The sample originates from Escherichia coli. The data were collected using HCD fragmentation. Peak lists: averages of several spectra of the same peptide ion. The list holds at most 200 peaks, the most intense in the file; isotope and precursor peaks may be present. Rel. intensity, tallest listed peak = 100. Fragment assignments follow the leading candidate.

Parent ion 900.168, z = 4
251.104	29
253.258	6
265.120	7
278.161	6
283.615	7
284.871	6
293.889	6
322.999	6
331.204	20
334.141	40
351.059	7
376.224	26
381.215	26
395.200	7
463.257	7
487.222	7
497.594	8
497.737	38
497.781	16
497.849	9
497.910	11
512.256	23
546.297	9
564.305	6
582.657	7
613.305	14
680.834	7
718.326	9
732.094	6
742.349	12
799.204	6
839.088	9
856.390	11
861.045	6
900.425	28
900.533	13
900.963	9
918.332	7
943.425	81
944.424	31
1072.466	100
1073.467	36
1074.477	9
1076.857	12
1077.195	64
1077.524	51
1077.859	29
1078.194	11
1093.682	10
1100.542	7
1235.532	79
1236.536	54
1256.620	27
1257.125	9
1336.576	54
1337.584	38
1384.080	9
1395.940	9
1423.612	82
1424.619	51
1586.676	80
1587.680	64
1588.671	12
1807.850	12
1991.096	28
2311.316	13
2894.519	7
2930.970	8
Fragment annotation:
y3: 381.215
y4: 512.256
y5: 613.305
y6: 742.349
y7: 856.390
y8: 943.425
y9: 1072.466
y10: 1235.532
y11: 1336.576
y12: 1423.612
y13: 1586.676
internal YS: 251.104
internal TY: 265.120
internal VIY: 376.224
internal VIYS: 463.257
y8 M+1: 944.424
y9 M+1: 1073.467
y9 M+2: 1074.477
y10 M+1: 1236.536
y11 M+1: 1337.584
y12 M+1: 1424.619
y13 M+1: 1587.680
y13 M+2: 1588.671
Proposed sequence: PPGLLEQFT(ph)KET(ph)GIKVIYSTYESNETMYAK
Reliability: fairly confident, 85%
Runners-up: none
Mods: phosphorylation on T9 and phosphorylation on T12
Bond coverage: 11 of 29
Protein's organism: Escherichia coli
Order taken from the database: P1-I17, Y28-K30